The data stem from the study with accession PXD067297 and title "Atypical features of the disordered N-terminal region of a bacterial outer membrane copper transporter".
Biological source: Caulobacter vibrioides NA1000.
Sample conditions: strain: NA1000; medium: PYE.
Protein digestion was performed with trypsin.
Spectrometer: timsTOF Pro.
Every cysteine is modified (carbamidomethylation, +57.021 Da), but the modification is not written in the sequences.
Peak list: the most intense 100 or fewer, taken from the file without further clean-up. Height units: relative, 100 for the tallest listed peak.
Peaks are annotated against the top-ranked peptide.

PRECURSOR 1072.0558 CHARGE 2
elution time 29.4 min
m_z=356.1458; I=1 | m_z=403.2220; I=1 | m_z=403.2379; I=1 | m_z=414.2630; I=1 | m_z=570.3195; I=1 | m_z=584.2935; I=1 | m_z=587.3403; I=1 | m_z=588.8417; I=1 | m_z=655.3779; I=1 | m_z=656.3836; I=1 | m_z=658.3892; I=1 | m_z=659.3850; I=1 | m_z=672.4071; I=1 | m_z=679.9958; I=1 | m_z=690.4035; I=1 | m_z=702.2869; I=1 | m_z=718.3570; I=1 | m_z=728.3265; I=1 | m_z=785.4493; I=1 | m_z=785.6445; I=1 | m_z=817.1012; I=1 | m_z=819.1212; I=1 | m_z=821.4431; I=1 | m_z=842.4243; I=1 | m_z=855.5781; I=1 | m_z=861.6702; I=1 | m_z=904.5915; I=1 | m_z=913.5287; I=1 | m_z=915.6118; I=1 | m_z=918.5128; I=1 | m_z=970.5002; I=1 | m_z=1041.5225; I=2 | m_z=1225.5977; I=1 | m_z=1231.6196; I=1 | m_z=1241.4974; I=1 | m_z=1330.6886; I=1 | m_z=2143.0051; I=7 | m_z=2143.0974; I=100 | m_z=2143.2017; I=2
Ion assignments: 403.2379 (y_4), 570.3195 (y_6-NH3), 587.3403 (y_6), 655.3779 (b_7), 658.3892 (y_7), 821.4431 (y_8), 842.4243 (y_17-H2O^2), 918.5128 (y_9), 970.5002 (b_19^2), 1041.5225 (b_10), 1225.5977 (b_12), 1231.6196 (y_12), 2143.0974 (precursor)
Top candidate: KLEAAAAQEEPSPYAAIAQGK (about even, 60%)